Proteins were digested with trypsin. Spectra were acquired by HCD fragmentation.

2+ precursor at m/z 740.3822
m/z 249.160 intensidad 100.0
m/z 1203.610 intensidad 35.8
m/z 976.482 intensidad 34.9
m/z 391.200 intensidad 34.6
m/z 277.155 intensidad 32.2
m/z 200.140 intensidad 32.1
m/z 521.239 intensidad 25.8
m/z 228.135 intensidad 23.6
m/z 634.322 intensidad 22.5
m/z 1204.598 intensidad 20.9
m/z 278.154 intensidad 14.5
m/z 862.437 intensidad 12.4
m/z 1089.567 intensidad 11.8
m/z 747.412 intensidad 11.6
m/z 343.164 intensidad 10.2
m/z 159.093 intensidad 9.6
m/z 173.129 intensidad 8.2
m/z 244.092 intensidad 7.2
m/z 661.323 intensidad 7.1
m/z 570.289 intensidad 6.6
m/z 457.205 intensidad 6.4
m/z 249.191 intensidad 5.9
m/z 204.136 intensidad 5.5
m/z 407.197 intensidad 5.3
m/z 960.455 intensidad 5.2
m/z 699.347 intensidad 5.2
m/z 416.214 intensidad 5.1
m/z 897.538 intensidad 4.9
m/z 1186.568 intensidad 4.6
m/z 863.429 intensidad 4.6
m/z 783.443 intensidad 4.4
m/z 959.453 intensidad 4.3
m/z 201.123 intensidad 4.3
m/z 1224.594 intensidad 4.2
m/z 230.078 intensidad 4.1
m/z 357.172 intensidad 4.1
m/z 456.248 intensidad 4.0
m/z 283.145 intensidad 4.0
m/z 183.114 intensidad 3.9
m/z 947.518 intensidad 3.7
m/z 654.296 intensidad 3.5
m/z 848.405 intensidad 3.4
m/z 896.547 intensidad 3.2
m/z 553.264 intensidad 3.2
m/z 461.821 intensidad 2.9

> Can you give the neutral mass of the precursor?
It comes to 1478.750 Da, via (m/z − 1.00728) × 2.

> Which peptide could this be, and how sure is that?
YININDIINEMK 99%

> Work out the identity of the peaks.
249.160 -> a_2, 1203.610 -> y_10, 976.482 -> y_8, 391.200 -> b_3, 277.155 -> b_2, 200.140 -> IN-CO internal, 521.239 -> y_4, 228.135 -> IN internal, 634.322 -> y_5, 278.154 -> y_2, 862.437 -> y_7, 1089.567 -> y_9, 747.412 -> y_6, 343.164 -> IND internal, 244.092 -> NE internal, 457.205 -> NIND internal, 407.197 -> y_3, 960.455 -> y_8-NH3 isotope, 959.453 -> y_8-NH3, 230.078 -> ND internal, 456.248 -> INDI internal